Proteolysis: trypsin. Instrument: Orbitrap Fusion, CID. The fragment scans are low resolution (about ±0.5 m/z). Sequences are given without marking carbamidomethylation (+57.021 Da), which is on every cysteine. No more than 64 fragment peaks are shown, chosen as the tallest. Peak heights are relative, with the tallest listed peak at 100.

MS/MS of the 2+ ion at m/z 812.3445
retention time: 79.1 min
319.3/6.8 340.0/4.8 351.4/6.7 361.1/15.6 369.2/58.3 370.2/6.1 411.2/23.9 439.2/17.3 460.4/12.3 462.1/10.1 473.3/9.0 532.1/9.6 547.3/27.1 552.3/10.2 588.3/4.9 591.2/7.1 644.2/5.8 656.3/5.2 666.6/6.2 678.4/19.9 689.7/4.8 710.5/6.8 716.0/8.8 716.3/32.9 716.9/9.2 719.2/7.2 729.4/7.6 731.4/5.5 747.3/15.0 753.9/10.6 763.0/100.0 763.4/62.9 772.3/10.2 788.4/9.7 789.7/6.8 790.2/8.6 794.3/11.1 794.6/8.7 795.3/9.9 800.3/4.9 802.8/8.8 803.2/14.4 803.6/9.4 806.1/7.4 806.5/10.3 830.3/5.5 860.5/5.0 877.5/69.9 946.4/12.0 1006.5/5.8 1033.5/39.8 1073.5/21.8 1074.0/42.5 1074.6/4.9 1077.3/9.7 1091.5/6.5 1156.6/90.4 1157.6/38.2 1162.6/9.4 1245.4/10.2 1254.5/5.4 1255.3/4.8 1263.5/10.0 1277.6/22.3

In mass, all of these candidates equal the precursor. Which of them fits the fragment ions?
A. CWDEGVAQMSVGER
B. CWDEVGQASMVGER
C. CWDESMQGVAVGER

Candidate A, CWDEGVAQMSVGER.

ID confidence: 99%
Peak identities: 361.1 (y3), 460.4 (y4), 547.3 (y5), 678.4 (y6), 806.5 (y7), 877.5 (y8), 439.2 (y8^2), 1033.5 (y10), 1162.6 (y11), 1277.6 (y12), 462.1 (b3), 591.2 (b4), 747.3 (b6), 946.4 (b8), 1077.3 (b9), 1263.5 (b11), 788.4 (y7-H2O), 860.5 (y8-NH3), 729.4 (b6-H2O), 800.3 (b7-H2O), 319.3 (a2), 719.2 (a6), 803.2 (prec-H2O^2)